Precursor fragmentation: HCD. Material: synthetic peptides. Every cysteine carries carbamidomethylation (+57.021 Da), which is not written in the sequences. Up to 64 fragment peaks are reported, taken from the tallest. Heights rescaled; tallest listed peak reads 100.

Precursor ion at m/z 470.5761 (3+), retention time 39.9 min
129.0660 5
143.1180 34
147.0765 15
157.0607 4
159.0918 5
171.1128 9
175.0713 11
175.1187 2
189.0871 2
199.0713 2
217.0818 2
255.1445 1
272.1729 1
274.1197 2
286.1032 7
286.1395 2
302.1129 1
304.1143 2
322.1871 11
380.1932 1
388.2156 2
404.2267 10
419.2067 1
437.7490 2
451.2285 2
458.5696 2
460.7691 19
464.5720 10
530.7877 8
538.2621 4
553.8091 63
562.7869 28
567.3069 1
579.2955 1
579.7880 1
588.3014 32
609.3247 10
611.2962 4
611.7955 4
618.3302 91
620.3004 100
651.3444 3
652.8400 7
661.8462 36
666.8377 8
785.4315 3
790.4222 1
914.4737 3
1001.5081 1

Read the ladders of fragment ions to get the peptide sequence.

A neutral mass of 1408.706 Da follows from the precursor at m/z 470.5761 with charge 3+.

y ladder, starting at 19.018 for water plus a proton, read from the C-terminus:
y1 175.1187: +156.1009 = R
y2 322.1871: +147.0684 = F
y3 451.2285: +129.0414 = E
y4 538.2621: +87.0336 = S
y5 651.3444: +113.0823 = L/I
Last y ion to whole peptide (MH+): 758.37 = a gap, left open

b ions: N-terminus first, starting mass one proton (1.007):
b2 175.0713: +174.0640 = perhaps S + S
b3 304.1143: +129.0430 = E

From b 304.1143, y 651.3444 and the neutral mass: 455.26 = a gap, left open

These singly charged ions give only part of the sequence: [gap 174.0640]E[gap 455.26]LSEFR. Each L may be isoleucine.

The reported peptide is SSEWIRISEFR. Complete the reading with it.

174.0640 Da is SS, whose residues add up to 174.064.
455.26 Da is WIR, whose residues add up to 455.264.
The peptide's calculated mass is 1408.710 Da.

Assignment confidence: near certain
Peak labels:
a2	147.0765
b2-H2O	157.0607
imm. W	159.0918
b2	175.0713
y1	175.1187
int(SE-CO)	189.0871
int(SE-H2O)	199.0713
int(SE)	217.0818
b3-H2O	286.1032
b3	304.1143
y2	322.1871
b6++	380.1932
y6++	404.2267
y3	451.2285
y7++	460.7691
precursor-H2O+++	464.5720
y4	538.2621
y8++	553.8091
y9-H2O++	609.3247
y9++	618.3302
y5	651.3444
y10-H2O++	652.8400
y10++	661.8462
y6-NH3	790.4222